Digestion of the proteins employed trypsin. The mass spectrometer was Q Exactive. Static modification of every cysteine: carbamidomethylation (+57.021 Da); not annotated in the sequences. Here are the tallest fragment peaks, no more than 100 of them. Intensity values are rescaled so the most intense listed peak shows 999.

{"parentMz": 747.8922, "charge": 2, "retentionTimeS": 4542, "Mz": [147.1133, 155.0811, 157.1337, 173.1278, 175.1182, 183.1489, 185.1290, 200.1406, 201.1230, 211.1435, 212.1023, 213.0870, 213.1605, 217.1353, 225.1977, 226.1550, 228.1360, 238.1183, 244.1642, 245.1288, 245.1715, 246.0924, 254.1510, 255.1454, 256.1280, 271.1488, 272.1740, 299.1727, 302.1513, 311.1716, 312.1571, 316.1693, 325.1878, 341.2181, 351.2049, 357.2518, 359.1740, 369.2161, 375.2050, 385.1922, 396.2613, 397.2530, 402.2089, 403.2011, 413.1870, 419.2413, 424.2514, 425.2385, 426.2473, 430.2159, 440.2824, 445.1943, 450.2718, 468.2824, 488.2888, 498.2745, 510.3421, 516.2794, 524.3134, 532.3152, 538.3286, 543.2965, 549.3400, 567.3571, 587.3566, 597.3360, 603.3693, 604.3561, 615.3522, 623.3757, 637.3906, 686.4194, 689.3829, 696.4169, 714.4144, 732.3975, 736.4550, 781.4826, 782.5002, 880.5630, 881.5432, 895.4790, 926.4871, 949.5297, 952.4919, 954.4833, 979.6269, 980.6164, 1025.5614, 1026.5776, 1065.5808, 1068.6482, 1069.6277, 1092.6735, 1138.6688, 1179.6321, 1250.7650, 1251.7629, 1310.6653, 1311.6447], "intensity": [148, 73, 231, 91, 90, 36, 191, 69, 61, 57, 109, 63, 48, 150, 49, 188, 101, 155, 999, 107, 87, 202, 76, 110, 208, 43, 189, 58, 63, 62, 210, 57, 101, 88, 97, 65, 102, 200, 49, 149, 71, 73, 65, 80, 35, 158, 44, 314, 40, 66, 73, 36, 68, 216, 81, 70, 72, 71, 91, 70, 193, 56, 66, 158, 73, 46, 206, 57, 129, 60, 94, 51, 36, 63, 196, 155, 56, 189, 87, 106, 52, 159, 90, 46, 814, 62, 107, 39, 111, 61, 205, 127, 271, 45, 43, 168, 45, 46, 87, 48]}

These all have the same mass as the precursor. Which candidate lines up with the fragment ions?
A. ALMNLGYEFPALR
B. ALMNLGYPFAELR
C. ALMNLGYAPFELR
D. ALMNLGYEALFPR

Answer D: ALMNLGYEALFPR. Matched b and y fragment ions: 12 for A, 12 for B, 11 for C and 15 for D.

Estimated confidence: near certain
Explained peaks: y1 = 175.1182, y2 = 272.1740, y3 = 419.2413, y4 = 532.3152, y5 = 603.3693, y6 = 732.3975, y7 = 895.4790, y8 = 952.4919, y9 = 1065.5808, y10 = 1179.6321, y11 = 1310.6653, b2 = 185.1290, b3 = 316.1693, b4 = 430.2159, b5 = 543.2965, y2-NH3 = 255.1454, y3-NH3 = 402.2089, b4-NH3 = 413.1870, a2 = 157.1337, internal LMN = 359.1740
Probably co-isolated: FPGTLVVPDVLIPK [z=2] - y1 = 147.1133, y2 = 244.1642, b2 = 245.1288, b3 = 302.1513, y3 = 357.2518, b4 = 403.2011, b5 = 516.2794, b6 = 615.3522, y7 = 781.4826, y9 = 979.6269